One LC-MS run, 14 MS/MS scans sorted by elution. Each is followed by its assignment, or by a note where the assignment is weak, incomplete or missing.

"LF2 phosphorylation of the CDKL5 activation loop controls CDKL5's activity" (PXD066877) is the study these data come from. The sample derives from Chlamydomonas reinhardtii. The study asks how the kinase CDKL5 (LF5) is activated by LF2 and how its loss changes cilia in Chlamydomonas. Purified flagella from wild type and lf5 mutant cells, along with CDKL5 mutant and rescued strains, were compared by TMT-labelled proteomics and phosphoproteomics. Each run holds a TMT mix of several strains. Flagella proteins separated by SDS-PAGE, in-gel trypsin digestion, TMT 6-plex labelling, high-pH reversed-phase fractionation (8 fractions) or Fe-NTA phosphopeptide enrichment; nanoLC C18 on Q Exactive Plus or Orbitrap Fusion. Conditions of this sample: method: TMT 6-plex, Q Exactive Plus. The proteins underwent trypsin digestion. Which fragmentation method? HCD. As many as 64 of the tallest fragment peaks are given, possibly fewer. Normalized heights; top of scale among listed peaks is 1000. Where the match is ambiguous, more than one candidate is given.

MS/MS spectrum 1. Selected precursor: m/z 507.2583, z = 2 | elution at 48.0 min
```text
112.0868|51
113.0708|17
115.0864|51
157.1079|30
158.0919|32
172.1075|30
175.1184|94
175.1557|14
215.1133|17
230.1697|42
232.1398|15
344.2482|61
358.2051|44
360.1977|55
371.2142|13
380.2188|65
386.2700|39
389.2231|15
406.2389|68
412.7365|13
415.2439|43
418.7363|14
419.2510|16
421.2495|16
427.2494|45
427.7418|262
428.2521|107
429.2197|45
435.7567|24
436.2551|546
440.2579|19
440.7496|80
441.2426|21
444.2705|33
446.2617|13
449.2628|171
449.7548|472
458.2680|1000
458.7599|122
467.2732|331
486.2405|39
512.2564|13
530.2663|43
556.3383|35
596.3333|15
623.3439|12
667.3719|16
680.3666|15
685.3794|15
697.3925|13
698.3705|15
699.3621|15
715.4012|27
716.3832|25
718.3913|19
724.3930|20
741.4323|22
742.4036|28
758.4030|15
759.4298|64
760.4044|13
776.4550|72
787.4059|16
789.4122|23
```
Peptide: [TMT6plex]-RT[Phospho]SGAGR
Confidence: 55%
Alternatives: [TMT6plex]-RTS[Phospho]GAGR (40%)
Localization is not certain.
Ion assignments for the first candidate:
| m/z | ion |
|---|---|
| 458.2680 | p-H3PO4(2+) |
| 175.1184 | y1 |
| 360.1977 | y4 |
| 112.0868 | immonium R-NH3 |
| 429.2197 | y5-H2O |
| 530.2663 | y6-H3PO4 |
| 230.1697 | tag ion |
| 386.2700 | b1 |
| 556.3383 | b3-H3PO4 |
| 158.0919 | y1-NH3 |
| 157.1079 | y1-H2O |
| 741.4323 | b6-H3PO4 |
| 215.1133 | y2-NH3 |
| 232.1398 | y2 |
| 371.2142 | b6-H3PO4(2+) |

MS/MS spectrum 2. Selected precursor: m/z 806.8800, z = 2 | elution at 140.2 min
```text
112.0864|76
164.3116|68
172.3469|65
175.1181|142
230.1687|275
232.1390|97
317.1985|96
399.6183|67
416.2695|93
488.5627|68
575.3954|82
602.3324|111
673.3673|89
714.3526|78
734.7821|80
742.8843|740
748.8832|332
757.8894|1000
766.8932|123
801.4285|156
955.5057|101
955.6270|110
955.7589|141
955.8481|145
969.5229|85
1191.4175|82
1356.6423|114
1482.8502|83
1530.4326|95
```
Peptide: [TMT6plex]-SVGEAQPAAS[Phospho]SSGR
Confidence: 35%
Alternatives: [TMT6plex]-SVGEAQPAASSS[Phospho]GR (35%); [TMT6plex]-SVGEAQPAASS[Phospho]SGR (25%)
Localization is not certain.
Ion assignments for the first candidate:
| m/z | ion |
|---|---|
| 757.8894 | p-H3PO4(2+) |
| 230.1687 | tag ion |
| 801.4285 | b6 |
| 175.1181 | y1 |
| 602.3324 | b4 |
| 232.1390 | y2 |
| 317.1985 | b1 |
| 416.2695 | b2 |
| 673.3673 | b5 |
| 969.5229 | b8 |
| 714.3526 | y8-H3PO4 |
| 112.0864 | immonium R-NH3 |

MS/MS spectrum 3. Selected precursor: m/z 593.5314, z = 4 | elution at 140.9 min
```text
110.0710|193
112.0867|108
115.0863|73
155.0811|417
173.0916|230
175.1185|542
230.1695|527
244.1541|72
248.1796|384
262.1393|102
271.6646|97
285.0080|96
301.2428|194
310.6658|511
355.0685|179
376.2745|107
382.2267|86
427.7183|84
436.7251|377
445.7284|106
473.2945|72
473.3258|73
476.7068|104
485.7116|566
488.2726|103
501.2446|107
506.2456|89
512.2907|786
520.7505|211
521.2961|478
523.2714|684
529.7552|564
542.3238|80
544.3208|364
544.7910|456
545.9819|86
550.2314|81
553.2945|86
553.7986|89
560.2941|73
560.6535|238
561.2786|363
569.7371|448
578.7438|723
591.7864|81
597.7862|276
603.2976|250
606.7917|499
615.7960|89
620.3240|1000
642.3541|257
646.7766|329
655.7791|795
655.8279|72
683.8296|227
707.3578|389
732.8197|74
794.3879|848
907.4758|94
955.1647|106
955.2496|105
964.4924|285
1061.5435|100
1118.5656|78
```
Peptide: [TMT6plex]-RSS[Phospho]GTGDEGPGPGLSSPPHNR
Confidence: 50%
Alternatives: [TMT6plex]-RS[Phospho]SGTGDEGPGPGLSSPPHNR (35%); [TMT6plex]-RSSGT[Phospho]GDEGPGPGLSSPPHNR (15%)
Localization is not certain.
Ion assignments for the first candidate:
| m/z | ion |
|---|---|
| 620.3240 | y5 |
| 794.3879 | y7 |
| 655.7791 | b11(2+) |
| 578.7438 | b9(2+) |
| 523.2714 | y4 |
| 485.7116 | b7(2+) |
| 529.7552 | b9-H3PO4(2+) |
| 175.1185 | y1 |
| 230.1695 | tag ion |
| 310.6658 | y5(2+) |
| 606.7917 | b11-H3PO4(2+) |
| 569.7371 | b9-H2O(2+) |
| 155.0811 | internal GP |
| 707.3578 | y6 |
| 436.7251 | b7-H3PO4(2+) |
| 646.7766 | b11-H2O(2+) |
| 964.4924 | y9 |
| 603.2976 | y5-NH3 |
| 683.8296 | b13-H3PO4(2+) |
| 110.0710 | immonium H |
| 112.0867 | immonium R-NH3 |
| 501.2446 | b8-H3PO4(2+) |
| 445.7284 | y8-NH3(2+) |
| 476.7068 | b7-H2O(2+) |
| 262.1393 | y4(2+) |
| 1061.5435 | y10 |
| 271.6646 | b3-H3PO4(2+) |
| 907.4758 | y8 |
| 506.2456 | y15(3+) |
| 550.2314 | b8(2+) |
| 542.3238 | b3-H3PO4 |
| 1118.5656 | y11 |
| 732.8197 | b13(2+) |

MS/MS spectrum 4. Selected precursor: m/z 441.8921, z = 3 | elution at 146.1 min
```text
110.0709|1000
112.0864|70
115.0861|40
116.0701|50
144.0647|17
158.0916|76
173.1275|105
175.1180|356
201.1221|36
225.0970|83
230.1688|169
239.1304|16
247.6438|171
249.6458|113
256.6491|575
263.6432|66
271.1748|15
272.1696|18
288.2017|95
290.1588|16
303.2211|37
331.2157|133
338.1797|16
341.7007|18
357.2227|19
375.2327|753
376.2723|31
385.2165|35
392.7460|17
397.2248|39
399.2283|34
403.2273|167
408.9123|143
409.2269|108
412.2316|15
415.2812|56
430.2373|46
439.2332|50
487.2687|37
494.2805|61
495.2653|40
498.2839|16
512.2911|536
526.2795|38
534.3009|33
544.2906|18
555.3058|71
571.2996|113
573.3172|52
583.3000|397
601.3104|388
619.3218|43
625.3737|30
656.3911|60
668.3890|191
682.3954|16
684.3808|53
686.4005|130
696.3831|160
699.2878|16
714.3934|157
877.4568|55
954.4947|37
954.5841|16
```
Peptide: [TMT6plex]-TS[Phospho]SGGLHSIR
Confidence: 55%
Alternatives: [TMT6plex]-TSS[Phospho]GGLHSIR (40%)
Localization is not certain.
Ion assignments for the first candidate:
| m/z | ion |
|---|---|
| 110.0709 | immonium H |
| 375.2327 | y3 |
| 256.6491 | y4(2+) |
| 512.2911 | y4 |
| 601.3104 | b5-H3PO4 |
| 175.1180 | y1 |
| 247.6438 | y4-H2O(2+) |
| 230.1688 | tag ion |
| 714.3934 | b6-H3PO4 |
| 331.2157 | b1 |
| 409.2269 | p-H3PO4(3+) |
| 173.1275 | internal SI-CO |
| 288.2017 | y2 |
| 225.0970 | internal HS |
| 158.0916 | y1-NH3 |
| 112.0864 | immonium R-NH3 |
| 494.2805 | y4-H2O |
| 495.2653 | y4-NH3 |
| 487.2687 | b3-H3PO4 |
| 303.2211 | a1 |
| 201.1221 | internal SI |
| 625.3737 | y5 |
| 357.2227 | y3-H2O |
| 544.2906 | b4-H3PO4 |
| 341.7007 | y6(2+) |
| 699.2878 | b5 |
| 338.1797 | internal LHS |
| 682.3954 | y6 |
| 271.1748 | y2-NH3 |

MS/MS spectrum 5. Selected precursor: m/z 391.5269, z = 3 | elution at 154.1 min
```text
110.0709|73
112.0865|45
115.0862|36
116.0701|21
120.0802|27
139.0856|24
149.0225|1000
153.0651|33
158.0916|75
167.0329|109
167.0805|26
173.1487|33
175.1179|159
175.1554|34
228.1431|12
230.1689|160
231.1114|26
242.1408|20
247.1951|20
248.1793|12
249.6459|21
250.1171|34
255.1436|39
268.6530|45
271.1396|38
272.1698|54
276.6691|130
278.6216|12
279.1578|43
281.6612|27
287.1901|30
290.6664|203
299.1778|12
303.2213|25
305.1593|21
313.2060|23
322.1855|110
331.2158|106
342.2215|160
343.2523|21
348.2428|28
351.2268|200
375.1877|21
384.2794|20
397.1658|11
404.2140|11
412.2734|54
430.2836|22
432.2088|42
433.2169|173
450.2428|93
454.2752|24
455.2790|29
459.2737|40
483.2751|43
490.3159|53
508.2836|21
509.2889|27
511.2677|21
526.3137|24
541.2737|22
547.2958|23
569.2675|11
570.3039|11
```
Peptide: [TMT6plex]-TQS[Phospho]PQFR
Confidence: 99%
Alternatives: none found
Ion assignments:
| m/z | ion |
|---|---|
| 433.2169 | y3-NH3 |
| 230.1689 | tag ion |
| 175.1179 | y1 |
| 322.1855 | y2 |
| 331.2158 | b1 |
| 450.2428 | y3 |
| 158.0916 | y1-NH3 |
| 112.0865 | immonium R-NH3 |
| 459.2737 | b2 |
| 120.0802 | immonium F |
| 303.2213 | a1 |
| 547.2958 | y4 |
| 305.1593 | y2-NH3 |

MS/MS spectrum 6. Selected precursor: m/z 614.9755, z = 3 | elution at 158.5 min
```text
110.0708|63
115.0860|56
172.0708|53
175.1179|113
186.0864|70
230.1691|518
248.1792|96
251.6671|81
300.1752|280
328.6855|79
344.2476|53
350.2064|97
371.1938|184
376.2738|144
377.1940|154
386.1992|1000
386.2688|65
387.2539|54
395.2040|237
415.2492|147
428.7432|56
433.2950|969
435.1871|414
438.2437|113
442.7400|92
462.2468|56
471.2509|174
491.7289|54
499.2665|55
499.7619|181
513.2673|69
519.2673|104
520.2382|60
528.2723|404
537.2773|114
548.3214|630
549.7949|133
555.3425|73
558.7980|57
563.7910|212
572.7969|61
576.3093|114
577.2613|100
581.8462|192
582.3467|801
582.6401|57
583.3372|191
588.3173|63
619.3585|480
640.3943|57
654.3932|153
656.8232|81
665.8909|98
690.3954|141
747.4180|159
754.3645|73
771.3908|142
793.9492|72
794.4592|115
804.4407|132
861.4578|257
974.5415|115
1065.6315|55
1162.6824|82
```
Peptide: [TMT6plex]-RGSS[Phospho]GDLGGGAADGK[TMT6plex]
Confidence: 70%
Alternatives: [TMT6plex]-RGS[Phospho]SGDLGGGAADGK[TMT6plex] (30%)
Localization is not certain.
Ion assignments for the first candidate:
| m/z | ion |
|---|---|
| 386.1992 | b6-H3PO4(2+) |
| 433.2950 | y2 |
| 548.3214 | y3 |
| 230.1691 | tag ion |
| 619.3585 | y4 |
| 435.1871 | b6(2+) |
| 528.2723 | b10-H3PO4(2+) |
| 300.1752 | b4-H3PO4(2+) |
| 861.4578 | y8 |
| 563.7910 | b11-H3PO4(2+) |
| 499.7619 | b9-H3PO4(2+) |
| 471.2509 | b8-H3PO4(2+) |
| 747.4180 | y6 |
| 376.2738 | y1 |
| 771.3908 | b6-H3PO4 |
| 690.3954 | y5 |
| 804.4407 | y7 |
| 974.5415 | y9 |
| 577.2613 | b10(2+) |
| 442.7400 | b7-H3PO4(2+) |
| 656.8232 | b13-H3PO4(2+) |
| 328.6855 | b5-H3PO4(2+) |
| 186.0864 | internal GGA |
| 386.2688 | b1 |
| 520.2382 | b8(2+) |
| 491.7289 | b7(2+) |
| 172.0708 | internal GGG |

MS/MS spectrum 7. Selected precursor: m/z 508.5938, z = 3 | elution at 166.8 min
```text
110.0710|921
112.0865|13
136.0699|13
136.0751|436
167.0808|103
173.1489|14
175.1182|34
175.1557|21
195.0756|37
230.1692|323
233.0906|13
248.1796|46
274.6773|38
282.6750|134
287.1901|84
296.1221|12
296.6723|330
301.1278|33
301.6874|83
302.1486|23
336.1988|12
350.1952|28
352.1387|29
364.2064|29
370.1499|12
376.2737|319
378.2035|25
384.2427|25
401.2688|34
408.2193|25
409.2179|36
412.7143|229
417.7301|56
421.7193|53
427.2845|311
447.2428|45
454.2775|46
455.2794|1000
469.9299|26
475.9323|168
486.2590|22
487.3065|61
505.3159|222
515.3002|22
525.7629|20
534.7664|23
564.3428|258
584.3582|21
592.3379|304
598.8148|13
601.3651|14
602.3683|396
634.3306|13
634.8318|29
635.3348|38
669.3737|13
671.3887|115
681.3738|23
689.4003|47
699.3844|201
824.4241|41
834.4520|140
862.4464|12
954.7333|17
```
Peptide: [TMT6plex]-GPAHYS[Phospho]PEK[TMT6plex]
Confidence: 99%
Alternatives: none found
Ion assignments:
| m/z | ion |
|---|---|
| 455.2794 | b3 |
| 110.0710 | immonium H |
| 136.0751 | immonium Y |
| 602.3683 | y3 |
| 296.6723 | b4(2+) |
| 230.1692 | tag ion |
| 376.2737 | y1 |
| 427.2845 | a3 |
| 592.3379 | b4 |
| 564.3428 | a4 |
| 412.7143 | b6-H3PO4(2+) |
| 505.3159 | y2 |
| 475.9323 | p-H3PO4(3+) |
| 834.4520 | y5-H3PO4 |
| 671.3887 | y4-H3PO4 |
| 287.1901 | b1 |
| 301.6874 | y3(2+) |
| 487.3065 | y2-H2O |
| 417.7301 | y5-H3PO4(2+) |
| 824.4241 | b6-H3PO4 |
| 301.1278 | internal HY |
| 378.2035 | b5(2+) |
| 384.2427 | b2 |
| 486.2590 | y6-H3PO4(2+) |
| 584.3582 | y3-H2O |
| 525.7629 | b8-H3PO4(2+) |
| 336.1988 | y4-H3PO4(2+) |

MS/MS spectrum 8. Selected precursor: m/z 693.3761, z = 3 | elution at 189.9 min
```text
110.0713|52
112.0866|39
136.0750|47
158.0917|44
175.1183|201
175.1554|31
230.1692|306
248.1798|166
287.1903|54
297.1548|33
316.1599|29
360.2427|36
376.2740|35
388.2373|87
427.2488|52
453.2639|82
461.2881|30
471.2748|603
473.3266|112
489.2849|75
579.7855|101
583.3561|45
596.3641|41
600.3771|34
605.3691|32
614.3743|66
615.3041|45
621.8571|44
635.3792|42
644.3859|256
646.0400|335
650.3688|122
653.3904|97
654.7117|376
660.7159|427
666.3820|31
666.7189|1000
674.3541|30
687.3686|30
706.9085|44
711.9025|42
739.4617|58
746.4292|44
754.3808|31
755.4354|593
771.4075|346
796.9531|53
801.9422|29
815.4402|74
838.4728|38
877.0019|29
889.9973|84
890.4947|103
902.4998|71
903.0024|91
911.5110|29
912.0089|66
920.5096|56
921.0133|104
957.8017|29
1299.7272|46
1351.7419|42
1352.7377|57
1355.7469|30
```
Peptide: [TMT6plex]-GTT[Phospho]PLGGGK[TMT6plex]PGAAAASAR
Confidence: 99%
Alternatives: none found
Ion assignments:
| m/z | ion |
|---|---|
| 471.2748 | b3-H3PO4 |
| 755.4354 | y15(2+) |
| 660.7159 | p-H3PO4(3+) |
| 771.4075 | y9 |
| 230.1692 | tag ion |
| 175.1183 | y1 |
| 650.3688 | y13(2+) |
| 388.2373 | b2 |
| 739.4617 | internal PLGGGK[TMT6plex] |
| 287.1903 | b1 |
| 796.9531 | y16-H3PO4(2+) |
| 1299.7272 | y13 |
| 706.9085 | y14(2+) |
| 621.8571 | y12(2+) |
| 158.0917 | y1-NH3 |
| 746.4292 | y15-H2O(2+) |
| 112.0866 | immonium R-NH3 |
| 360.2427 | a2 |
| 297.1548 | internal PGAA |
| 605.3691 | b9-H3PO4(2+) |
| 754.3808 | y9-NH3 |
| 674.3541 | y8 |
| 687.3686 | p-H2O(3+) |
| 316.1599 | y3-NH3 |

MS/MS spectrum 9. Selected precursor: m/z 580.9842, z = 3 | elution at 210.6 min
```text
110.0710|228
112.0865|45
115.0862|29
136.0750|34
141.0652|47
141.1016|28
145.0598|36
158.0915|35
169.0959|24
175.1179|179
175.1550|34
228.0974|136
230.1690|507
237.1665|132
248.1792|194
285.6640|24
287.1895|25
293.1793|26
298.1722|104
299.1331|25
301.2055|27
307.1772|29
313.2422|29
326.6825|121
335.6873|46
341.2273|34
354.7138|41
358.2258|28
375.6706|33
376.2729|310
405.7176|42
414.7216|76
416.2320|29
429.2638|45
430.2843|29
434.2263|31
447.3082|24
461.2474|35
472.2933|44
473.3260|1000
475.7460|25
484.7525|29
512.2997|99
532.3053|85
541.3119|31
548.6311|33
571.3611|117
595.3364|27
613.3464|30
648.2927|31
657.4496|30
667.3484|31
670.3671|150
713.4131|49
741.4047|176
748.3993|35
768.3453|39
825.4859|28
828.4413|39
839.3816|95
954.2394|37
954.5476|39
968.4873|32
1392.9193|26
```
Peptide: [TMT6plex]-AGAT[Phospho]TGASGTALPK[TMT6plex]
Confidence: 85%
Alternatives: [TMT6plex]-AGATT[Phospho]GASGTALPK[TMT6plex] (10%)
Localization is not certain.
Ion assignments for the first candidate:
| m/z | ion |
|---|---|
| 473.3260 | y2 |
| 230.1690 | tag ion |
| 376.2729 | y1 |
| 741.4047 | b7-H3PO4 |
| 670.3671 | b6-H3PO4 |
| 237.1665 | y2(2+) |
| 512.2997 | b4-H3PO4 |
| 839.3816 | b7 |
| 429.2638 | b3 |
| 768.3453 | b6 |
| 828.4413 | b8-H3PO4 |
| 145.0598 | internal SG |
| 657.4496 | y4 |
| 613.3464 | b5-H3PO4 |
| 358.2258 | b2 |
| 301.2055 | b1 |

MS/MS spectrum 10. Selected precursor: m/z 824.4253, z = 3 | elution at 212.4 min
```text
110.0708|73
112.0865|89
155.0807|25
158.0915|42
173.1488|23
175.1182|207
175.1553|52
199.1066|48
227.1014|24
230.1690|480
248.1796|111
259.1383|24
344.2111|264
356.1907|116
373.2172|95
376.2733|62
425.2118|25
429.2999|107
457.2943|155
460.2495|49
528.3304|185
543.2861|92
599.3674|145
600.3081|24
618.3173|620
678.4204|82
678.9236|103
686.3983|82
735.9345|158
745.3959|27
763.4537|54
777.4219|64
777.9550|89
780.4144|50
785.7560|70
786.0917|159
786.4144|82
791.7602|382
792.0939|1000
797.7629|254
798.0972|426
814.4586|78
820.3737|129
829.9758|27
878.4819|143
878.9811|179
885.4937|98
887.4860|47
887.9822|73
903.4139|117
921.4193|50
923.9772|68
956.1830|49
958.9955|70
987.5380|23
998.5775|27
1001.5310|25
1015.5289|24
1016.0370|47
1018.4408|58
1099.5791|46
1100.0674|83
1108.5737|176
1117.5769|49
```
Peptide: [TMT6plex]-NLAASQALK[TMT6plex]DT[Phospho]SDGTSPTR
Confidence: 95%
Alternatives: none found
Ion assignments:
| m/z | ion |
|---|---|
| 792.0939 | p-H3PO4(3+) 13C |
| 618.3173 | y6 |
| 230.1690 | tag ion |
| 791.7602 | p-H3PO4(3+) |
| 344.2111 | b1 |
| 175.1182 | y1 |
| 528.3304 | b3 |
| 878.9811 | b13-H3PO4(2+) 13C |
| 735.9345 | b10(2+) |
| 457.2943 | b2 |
| 599.3674 | b4 |
| 878.4819 | b13-H3PO4(2+) |
| 820.3737 | y8 |
| 903.4139 | y9-H3PO4 |
| 356.1907 | y3-NH3 |
| 429.2999 | a2 |
| 678.9236 | b9(2+) 13C |
| 885.4937 | b7 |
| 373.2172 | y3 |
| 543.2861 | y5-H2O |
| 112.0865 | immonium R-NH3 |
| 686.3983 | b5 |
| 678.4204 | b9(2+) |
| 814.4586 | b6 |
| 958.9955 | y17-H3PO4(2+) |
| 1018.4408 | y10-H3PO4 |
| 780.4144 | y13-H3PO4(2+) |
| 460.2495 | y4 |
| 199.1066 | internal PT |
| 1016.0370 | y18-H3PO4(2+) 13C |
| 158.0915 | y1-NH3 |
| 998.5775 | b8 |
| 259.1383 | y2-NH3 |
| 1015.5289 | y18-H3PO4(2+) |
| 600.3081 | y6-H2O |

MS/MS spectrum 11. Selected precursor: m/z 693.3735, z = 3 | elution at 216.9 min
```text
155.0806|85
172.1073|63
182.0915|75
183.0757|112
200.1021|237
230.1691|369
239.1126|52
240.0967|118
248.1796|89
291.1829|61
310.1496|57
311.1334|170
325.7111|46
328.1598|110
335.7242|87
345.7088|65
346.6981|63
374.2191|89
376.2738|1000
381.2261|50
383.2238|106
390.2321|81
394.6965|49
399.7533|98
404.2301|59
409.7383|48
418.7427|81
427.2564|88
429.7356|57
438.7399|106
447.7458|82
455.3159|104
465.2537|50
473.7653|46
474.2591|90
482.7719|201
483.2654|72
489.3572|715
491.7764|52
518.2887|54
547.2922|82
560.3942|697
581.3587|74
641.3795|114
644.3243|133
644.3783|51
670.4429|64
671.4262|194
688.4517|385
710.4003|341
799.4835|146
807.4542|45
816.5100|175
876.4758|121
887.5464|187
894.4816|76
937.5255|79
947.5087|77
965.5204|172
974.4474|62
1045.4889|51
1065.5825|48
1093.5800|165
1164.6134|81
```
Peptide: [Acetyl]-SGPK[TMT6plex]S[Phospho]PSAQAQQAIK[TMT6plex]
Confidence: 95%
Alternatives: none found
Ion assignments:
| m/z | ion |
|---|---|
| 376.2738 | y1 |
| 489.3572 | y2 |
| 560.3942 | y3 |
| 688.4517 | y4 |
| 230.1691 | tag ion |
| 710.4003 | b5-H3PO4 |
| 200.1021 | internal AQ |
| 671.4262 | y4-NH3 |
| 887.5464 | y6 |
| 816.5100 | y5 |
| 965.5204 | b8-H3PO4 |
| 1093.5800 | b9-H3PO4 |
| 799.4835 | y5-NH3 |
| 641.3795 | b4 |
| 328.1598 | internal QAQ |
| 455.3159 | internal PK[TMT6plex] |
| 155.0806 | internal GP |
| 447.7458 | b7-H3PO4(2+) |
| 547.2922 | b9-H3PO4(2+) |
| 1164.6134 | b10-H3PO4 |
| 894.4816 | b7-H3PO4 |
| 483.2654 | b8-H3PO4(2+) |
| 670.4429 | y4-H2O |
| 172.1073 | internal AQ-CO |
| 974.4474 | b7-H2O |
| 404.2301 | b6-H3PO4(2+) |
| 1045.4889 | b8-H2O |
| 807.4542 | b6-H3PO4 |

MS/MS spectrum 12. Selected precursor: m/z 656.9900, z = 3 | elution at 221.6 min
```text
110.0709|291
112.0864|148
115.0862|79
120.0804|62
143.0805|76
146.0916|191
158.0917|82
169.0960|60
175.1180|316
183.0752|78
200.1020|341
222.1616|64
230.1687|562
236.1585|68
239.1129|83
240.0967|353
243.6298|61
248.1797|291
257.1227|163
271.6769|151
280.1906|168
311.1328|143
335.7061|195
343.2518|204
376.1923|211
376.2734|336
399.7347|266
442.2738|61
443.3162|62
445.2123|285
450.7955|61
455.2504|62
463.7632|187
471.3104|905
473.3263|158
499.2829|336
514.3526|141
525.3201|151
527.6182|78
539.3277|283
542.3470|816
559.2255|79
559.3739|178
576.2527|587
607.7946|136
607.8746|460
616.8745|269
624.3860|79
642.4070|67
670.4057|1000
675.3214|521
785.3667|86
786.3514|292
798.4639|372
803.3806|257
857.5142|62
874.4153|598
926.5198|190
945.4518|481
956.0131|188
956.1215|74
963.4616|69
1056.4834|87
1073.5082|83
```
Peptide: [TMT6plex]-LQAQQQAAQVMS[Phospho]GSGR
Confidence: 95%
Alternatives: none found
Ion assignments:
| m/z | ion |
|---|---|
| 670.4057 | b4 |
| 471.3104 | b2 |
| 542.3470 | b3 |
| 874.4153 | y9-H3PO4 |
| 576.2527 | y6-H3PO4 |
| 230.1687 | tag ion |
| 675.3214 | y7-H3PO4 |
| 945.4518 | y10-H3PO4 |
| 798.4639 | b5 |
| 200.1020 | internal QA |
| 175.1180 | y1 |
| 445.2123 | y5-H3PO4 |
| 803.3806 | y8-H3PO4 |
| 376.1923 | y4 |
| 343.2518 | b1 |
| 926.5198 | b6 |
| 257.1227 | internal QQ |
| 525.3201 | b3-NH3 |
| 112.0864 | immonium R-NH3 |
| 514.3526 | a3 |
| 1073.5082 | y11-H3PO4 |
| 158.0917 | y1-NH3 |
| 115.0862 | internal AA-CO |
| 143.0805 | internal AA |
| 642.4070 | a4 |
| 443.3162 | a2 |

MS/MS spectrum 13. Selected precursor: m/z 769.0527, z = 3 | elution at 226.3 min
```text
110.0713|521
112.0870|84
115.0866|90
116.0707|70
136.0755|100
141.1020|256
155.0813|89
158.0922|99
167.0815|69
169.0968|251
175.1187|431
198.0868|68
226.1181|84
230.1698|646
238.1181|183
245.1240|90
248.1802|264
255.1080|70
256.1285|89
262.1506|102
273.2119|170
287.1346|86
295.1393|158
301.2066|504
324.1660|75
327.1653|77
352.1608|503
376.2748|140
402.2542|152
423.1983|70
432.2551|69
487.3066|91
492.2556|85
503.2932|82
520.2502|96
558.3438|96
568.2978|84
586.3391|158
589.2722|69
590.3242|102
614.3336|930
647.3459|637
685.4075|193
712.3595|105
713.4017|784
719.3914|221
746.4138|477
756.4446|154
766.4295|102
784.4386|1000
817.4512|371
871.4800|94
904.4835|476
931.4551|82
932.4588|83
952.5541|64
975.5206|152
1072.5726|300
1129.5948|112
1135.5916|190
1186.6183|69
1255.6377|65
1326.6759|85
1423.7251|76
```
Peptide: [TMT6plex]-APSEVAPAS[Phospho]GGPASAVGSAAVSR
Confidence: 99%
Alternatives: none found
Ion assignments:
| m/z | ion |
|---|---|
| 784.4386 | b6 |
| 614.3336 | b4 |
| 713.4017 | b5 |
| 230.1698 | tag ion |
| 647.3459 | y7 |
| 301.2066 | b1 |
| 746.4138 | y8 |
| 904.4835 | y10 |
| 175.1187 | y1 |
| 817.4512 | y9 |
| 1072.5726 | y12 |
| 141.1020 | internal AP-CO |
| 169.0968 | internal AP |
| 685.4075 | a5 |
| 1135.5916 | b11-H3PO4 |
| 238.1181 | internal PAS-H2O |
| 273.2119 | a1 |
| 586.3391 | a4 |
| 756.4446 | a6 |
| 975.5206 | y11 |
| 1129.5948 | y13 |
| 590.3242 | y6 |
| 766.4295 | b6-H2O |
| 262.1506 | y2 |
| 158.0922 | y1-NH3 |
| 245.1240 | y2-NH3 |
| 155.0813 | internal GP |
| 256.1285 | internal PAS |
| 287.1346 | internal GSAA |
| 1326.6759 | y16-H3PO4 |
| 112.0870 | immonium R-NH3 |
| 226.1181 | internal GPA |
| 503.2932 | y5 |
| 327.1653 | internal PASA |
| 1423.7251 | y17-H3PO4 |
| 432.2551 | y4 |
| 1186.6183 | y14 |
| 1255.6377 | y15-H3PO4 |

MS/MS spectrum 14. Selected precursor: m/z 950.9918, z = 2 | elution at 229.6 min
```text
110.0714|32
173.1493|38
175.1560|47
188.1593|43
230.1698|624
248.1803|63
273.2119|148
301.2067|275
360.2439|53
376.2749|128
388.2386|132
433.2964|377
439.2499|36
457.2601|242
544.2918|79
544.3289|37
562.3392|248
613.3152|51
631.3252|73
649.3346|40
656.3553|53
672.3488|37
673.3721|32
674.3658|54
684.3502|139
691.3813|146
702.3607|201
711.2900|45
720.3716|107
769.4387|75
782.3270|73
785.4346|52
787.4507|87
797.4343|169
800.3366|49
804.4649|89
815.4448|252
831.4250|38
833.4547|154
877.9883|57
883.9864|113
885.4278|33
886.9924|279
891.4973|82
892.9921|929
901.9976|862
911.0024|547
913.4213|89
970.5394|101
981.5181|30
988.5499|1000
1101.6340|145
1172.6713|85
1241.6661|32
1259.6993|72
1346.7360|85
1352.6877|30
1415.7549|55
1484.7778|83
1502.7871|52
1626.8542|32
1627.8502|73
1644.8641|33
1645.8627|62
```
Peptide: [TMT6plex]-ASS[Phospho]SSALPSLEEGK[TMT6plex]
Confidence: 95%
Alternatives: none found
Ion assignments:
| m/z | ion |
|---|---|
| 988.5499 | y7 |
| 901.9976 | p-H3PO4(2+) |
| 230.1698 | tag ion |
| 433.2964 | y2 |
| 301.2067 | b1 |
| 815.4448 | b7-H3PO4 |
| 562.3392 | y3 |
| 457.2601 | b3-H3PO4 |
| 702.3607 | b6-H3PO4 |
| 273.2119 | a1 |
| 691.3813 | y4 |
| 1101.6340 | y8 |
| 388.2386 | b2 |
| 376.2749 | y1 |
| 970.5394 | y7-H2O |
| 804.4649 | y5 |
| 913.4213 | b7 |
| 1172.6713 | y9 |
| 1346.7360 | y11 |
| 891.4973 | y6 |
| 544.2918 | b4-H3PO4 |
| 782.3270 | b6-H2O |
| 631.3252 | b5-H3PO4 |
| 1259.6993 | y10 |
| 1415.7549 | y12-H3PO4 |
| 360.2439 | a2 |
| 1502.7871 | y13-H3PO4 |
| 800.3366 | b6 |
| 711.2900 | b5-H2O |
| 544.3289 | y3-H2O |
| 885.4278 | a7 |
| 1241.6661 | b11-H3PO4 |
| 673.3721 | y4-H2O |